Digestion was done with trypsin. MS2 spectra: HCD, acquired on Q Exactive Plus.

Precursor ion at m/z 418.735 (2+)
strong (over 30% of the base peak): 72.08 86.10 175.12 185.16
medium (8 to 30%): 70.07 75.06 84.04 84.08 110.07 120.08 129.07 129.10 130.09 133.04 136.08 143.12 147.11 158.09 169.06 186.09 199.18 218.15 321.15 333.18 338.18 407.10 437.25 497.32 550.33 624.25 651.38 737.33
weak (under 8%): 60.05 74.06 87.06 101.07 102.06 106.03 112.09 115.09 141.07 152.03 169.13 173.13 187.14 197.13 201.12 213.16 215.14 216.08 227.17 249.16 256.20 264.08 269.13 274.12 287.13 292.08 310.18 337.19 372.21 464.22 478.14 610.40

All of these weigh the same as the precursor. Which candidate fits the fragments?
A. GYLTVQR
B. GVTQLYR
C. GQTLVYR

The answer is C.

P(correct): 99%
Fragment assignments:
72.08 → immonium V
74.06 → immonium T
84.04 → immonium Q-NH3
86.10 → immonium L/I
101.07 → immonium Q
112.09 → immonium R-NH3
136.08 → immonium Y
158.09 → a_2
169.06 → b_2-NH3
175.12 → y_1
186.09 → b_2
187.14 → int(TL-CO)
197.13 → int(TL-H2O)
215.14 → int(TL)
269.13 → b_3-H2O
287.13 → b_3
321.15 → y_2-NH3
338.18 → y_2
437.25 → y_3
550.33 → y_4
651.38 → y_5
Likely also present: VLC[Carbamidomethyl]MDAK (2+, m/z 418.70): y_1 147.11, b_2 213.16, y_2 218.15, y_3 333.18, y_4 464.22, y_5 624.25, y_6 737.33